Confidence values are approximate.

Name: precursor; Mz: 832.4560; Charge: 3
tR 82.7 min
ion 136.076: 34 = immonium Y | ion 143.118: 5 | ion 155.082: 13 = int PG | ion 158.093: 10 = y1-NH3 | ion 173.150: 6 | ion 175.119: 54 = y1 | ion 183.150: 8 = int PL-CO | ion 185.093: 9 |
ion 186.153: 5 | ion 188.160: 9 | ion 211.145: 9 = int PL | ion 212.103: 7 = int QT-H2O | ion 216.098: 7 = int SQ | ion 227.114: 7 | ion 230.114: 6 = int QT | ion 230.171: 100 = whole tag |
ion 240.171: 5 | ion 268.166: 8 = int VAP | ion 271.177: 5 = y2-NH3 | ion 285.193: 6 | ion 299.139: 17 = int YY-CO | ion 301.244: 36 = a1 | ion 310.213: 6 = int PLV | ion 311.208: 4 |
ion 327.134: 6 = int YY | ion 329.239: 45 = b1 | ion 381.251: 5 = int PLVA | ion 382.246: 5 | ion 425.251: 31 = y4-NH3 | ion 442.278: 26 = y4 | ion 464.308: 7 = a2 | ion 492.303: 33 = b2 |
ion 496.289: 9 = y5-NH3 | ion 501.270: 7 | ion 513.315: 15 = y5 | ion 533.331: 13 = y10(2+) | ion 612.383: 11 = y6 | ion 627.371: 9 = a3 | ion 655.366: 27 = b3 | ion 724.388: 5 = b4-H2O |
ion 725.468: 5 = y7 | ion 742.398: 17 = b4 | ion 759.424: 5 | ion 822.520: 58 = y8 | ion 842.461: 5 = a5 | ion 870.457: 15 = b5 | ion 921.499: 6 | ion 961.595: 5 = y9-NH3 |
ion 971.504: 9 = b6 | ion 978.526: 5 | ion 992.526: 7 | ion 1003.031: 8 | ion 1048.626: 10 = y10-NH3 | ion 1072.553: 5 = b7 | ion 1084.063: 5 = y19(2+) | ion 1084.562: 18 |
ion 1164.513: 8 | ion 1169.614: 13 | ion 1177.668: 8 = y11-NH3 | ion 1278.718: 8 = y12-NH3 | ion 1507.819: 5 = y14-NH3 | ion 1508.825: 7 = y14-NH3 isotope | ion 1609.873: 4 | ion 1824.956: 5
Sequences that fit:
1) (tmt)-VYYSQTTQTESRPLVAPGIR	99%
Molecular formula: C108[13C]4H180N29[15N]O34
Explained intensity: 83%
Cleavages seen: 14 of 19
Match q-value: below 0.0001
Protein: ATP-sensitive inward rectifier potassium channel 10 (Kcnj10, Q9JM63)
Species: Mus musculus
Neutral mass: 2494.346 Da
Residues whose order the peaks leave open: Q8-E10, S11-R12, P17-I19

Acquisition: Organism(s): Mus musculus. Triton X-100 insoluble spinal cord fraction, EasyPep trypsin/Lys-C digestion, TMT labelling, pooled, high-pH reversed-phase fractionation into 8 fractions, 135 min nanoLC gradient, Orbitrap Fusion Lumos, MS2 at 50k resolution. Conditions of this sample: material: spinal cord, Triton X-100 insoluble fraction; extract: 0.5% Triton X-100 insoluble fraction. Proteins were digested with trypsin. Instrument used: Orbitrap Fusion Lumos.